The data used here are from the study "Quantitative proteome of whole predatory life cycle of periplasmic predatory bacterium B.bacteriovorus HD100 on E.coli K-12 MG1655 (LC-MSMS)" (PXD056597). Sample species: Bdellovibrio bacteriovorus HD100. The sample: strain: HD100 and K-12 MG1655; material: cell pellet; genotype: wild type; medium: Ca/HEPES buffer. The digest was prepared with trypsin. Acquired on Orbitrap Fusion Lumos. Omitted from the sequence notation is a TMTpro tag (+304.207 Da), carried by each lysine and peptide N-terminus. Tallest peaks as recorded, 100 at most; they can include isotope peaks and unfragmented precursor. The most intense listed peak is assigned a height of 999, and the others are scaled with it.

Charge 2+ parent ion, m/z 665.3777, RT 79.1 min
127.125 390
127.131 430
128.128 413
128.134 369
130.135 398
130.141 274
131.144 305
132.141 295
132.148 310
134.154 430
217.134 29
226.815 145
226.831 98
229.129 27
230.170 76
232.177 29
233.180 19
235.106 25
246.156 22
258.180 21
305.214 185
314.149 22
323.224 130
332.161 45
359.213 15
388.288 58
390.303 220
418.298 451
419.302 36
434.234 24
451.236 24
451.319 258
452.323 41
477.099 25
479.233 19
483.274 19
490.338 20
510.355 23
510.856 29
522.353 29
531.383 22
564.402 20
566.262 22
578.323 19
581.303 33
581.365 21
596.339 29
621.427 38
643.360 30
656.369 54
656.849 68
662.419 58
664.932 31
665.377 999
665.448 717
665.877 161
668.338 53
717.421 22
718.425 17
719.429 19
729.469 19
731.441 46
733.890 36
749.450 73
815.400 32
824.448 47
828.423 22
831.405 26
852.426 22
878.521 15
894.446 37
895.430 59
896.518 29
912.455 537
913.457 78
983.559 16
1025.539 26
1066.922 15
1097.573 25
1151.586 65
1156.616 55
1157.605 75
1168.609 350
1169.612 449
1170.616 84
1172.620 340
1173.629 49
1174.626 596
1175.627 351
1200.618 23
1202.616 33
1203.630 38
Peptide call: LPFSFSTAR (0.99)
Elemental formula: C56[13C]7H97N13[15N]2O16 | Calculated mass: 1328.7413 Da | Error: -0.4 ppm | Bond coverage: 7 of 8 | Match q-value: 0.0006 | Species: Bdellovibrio bacteriovorus | Measured neutral mass: 1328.741 Da | Stretches of unproven order: A8-R9
Ions assigned:
* 246.156 = y2
* 434.234 = y4
* 581.303 = y5
* 668.338 = y6
* 815.400 = y7
* 912.455 = y8
* 418.298 = b1
* 662.419 = b3
* 749.450 = b4
* 896.518 = b5
* 983.559 = b6
* 229.129 = y2-NH3
* 894.446 = y8-H2O
* 895.430 = y8-NH3
* 731.441 = b4-H2O
* 390.303 = a1
* 656.369 = precursor-H2O++
* 665.377 = precursor++
* 314.149 = int(PFS-H2O)
* 332.161 = int(PFS)
* 566.262 = int(PFSFS)
* 305.214 = cleaved tag
* 127.125 = reporter ion
* 127.131 = reporter ion
* 128.128 = reporter ion
* 128.134 = reporter ion
* 130.135 = reporter ion
* 130.141 = reporter ion
* 131.144 = reporter ion
* 132.141 = reporter ion
* 132.148 = reporter ion
* 134.154 = reporter ion
* 419.302 = b1 M+1
* 665.877 = precursor++ M+1
* 913.457 = y8 M+1